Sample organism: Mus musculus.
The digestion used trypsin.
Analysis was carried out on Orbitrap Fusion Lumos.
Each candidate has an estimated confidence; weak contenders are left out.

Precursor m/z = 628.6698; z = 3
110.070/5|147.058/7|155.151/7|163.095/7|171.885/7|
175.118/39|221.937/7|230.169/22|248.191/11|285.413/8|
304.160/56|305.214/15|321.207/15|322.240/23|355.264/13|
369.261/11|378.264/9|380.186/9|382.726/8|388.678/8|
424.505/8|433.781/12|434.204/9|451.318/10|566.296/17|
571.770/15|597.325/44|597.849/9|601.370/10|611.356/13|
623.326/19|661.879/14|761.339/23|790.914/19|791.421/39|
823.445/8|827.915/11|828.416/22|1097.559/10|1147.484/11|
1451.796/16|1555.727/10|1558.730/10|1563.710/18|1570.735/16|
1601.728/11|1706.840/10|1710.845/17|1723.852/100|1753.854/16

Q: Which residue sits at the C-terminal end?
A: Arginine, symbol R.

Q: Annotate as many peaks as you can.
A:
175.118 y1+
304.160 y2+
305.214 cleaved tag
369.261 b1++
433.781 b2++
597.849 b5++
661.879 b6++
761.339 y6+
790.914 b8++
1147.484 y9+
1451.796 b7+

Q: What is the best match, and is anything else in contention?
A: [+304.2071]-K[+304.2071]EQEAQEEER (confidence 99%)

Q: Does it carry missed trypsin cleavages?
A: Cleavage was missed after K1, for a total of 1.

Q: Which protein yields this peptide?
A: LIM domain only 7 (Lmo7, A0AAQ4VMW3), residues 1356 to 1365.